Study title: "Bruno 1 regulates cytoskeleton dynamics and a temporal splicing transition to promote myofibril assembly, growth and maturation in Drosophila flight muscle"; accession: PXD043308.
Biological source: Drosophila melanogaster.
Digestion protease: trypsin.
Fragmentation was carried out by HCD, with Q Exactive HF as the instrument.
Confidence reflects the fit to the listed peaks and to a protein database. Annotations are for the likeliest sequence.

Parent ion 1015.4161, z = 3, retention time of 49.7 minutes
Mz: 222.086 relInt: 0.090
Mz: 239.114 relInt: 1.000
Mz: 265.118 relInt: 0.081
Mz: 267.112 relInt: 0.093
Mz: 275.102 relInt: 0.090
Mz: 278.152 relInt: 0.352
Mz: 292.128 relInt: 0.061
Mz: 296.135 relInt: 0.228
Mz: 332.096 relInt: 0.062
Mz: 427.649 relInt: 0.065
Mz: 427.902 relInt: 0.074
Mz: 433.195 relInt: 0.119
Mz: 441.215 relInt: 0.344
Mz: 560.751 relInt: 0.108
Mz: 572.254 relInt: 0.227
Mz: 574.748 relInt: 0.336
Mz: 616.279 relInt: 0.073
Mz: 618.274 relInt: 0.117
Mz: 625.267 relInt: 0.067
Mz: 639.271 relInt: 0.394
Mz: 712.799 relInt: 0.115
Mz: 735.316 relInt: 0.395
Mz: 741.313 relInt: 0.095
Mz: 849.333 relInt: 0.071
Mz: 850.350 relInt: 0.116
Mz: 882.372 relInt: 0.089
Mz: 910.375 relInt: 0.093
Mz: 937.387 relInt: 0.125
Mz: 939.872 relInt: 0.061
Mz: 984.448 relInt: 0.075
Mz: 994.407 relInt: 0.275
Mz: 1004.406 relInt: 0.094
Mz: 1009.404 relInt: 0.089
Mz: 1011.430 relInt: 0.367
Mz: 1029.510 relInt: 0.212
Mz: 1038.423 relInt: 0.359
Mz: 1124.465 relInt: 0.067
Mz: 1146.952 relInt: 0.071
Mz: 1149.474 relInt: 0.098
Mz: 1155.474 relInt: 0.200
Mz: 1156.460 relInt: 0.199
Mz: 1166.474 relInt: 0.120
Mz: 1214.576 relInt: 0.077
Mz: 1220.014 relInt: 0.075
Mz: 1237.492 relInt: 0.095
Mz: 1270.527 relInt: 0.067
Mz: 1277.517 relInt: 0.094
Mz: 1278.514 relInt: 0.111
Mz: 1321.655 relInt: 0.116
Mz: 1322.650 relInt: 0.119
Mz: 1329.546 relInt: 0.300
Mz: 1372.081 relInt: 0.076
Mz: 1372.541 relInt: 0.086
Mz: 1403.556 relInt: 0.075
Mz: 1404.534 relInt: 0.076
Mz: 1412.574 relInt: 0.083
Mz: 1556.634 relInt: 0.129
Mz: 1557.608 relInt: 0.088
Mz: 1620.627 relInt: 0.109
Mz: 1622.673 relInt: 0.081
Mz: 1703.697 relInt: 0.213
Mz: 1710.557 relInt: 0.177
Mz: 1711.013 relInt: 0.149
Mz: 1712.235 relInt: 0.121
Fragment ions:
  239.114 b2
  265.118 internal TY
  278.152 y2
  292.128 internal YQ
  296.135 b3
  433.195 b4
  441.215 y3
  572.254 y4
  574.748 b10^2
  618.274 b6
  639.271 b11^2
  712.799 b12^2
  735.316 y5
  741.313 b13^2
  849.333 b15-18^2
  850.350 y6
  882.372 b8
  937.387 y7
  939.872 b16^2
  994.407 b9-17
  1009.404 precursor-18^3
  1011.430 b9
  1038.423 y8
  1146.952 b20-17^2
  1149.474 y9-17
  1155.474 b20^2
  1166.474 y9
  1277.517 b11
  1278.514 b11 13C
  1329.546 y10
  1403.556 y23^2
  1412.574 y11-64
  1556.634 y13-64
  1620.627 y13
  1703.697 y14-64
Rank 1: THGHGQTYEHEFGSM[Oxidation]YQTSDYMYMK
How sure: confident
Molecular formula: C132H182N34O44S3
Matched intensity: 71%
Cleavages seen: 19 of 24
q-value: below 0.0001
Species: Drosophila melanogaster
Observed mass: 3043.226 Da